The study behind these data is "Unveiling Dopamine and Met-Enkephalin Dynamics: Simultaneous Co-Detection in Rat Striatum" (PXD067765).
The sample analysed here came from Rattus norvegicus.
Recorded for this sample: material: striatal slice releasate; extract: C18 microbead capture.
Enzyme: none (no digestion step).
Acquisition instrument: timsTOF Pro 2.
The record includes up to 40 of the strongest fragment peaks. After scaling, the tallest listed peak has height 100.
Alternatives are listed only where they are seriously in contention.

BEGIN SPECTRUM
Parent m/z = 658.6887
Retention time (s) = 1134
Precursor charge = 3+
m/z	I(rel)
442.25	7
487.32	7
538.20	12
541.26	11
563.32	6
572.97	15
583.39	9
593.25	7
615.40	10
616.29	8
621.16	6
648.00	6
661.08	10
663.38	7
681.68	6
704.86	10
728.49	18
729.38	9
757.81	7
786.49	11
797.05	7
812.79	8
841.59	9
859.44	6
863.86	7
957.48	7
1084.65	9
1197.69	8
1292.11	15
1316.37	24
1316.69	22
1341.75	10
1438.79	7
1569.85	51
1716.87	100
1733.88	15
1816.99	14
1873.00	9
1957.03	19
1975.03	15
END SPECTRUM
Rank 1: TGVFNNQENEILKQIVK (0.99)
Chemical formula: C87H144N24O28 | Calculated monoisotopic mass: 1973.0582 Da | Precursor error: -7.0 ppm | Bond coverage: 9 of 16 | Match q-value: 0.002 | Protein match: Potassium/sodium hyperpolarization-activated cyclic nucleotide-gated channel 1 (Hcn1, Q9JKB0) | Taxon: Rattus norvegicus
Assignments: y4 = 487.32 | y5 = 615.40 | y6 = 728.49 | y7 = 841.59 | y9 = 1084.65 | y11 = 1341.75 | y13 = 1569.85 | y14 = 1716.87 | y14^3 = 572.97 | y16 = 1873.00 | y12-NH3 = 1438.79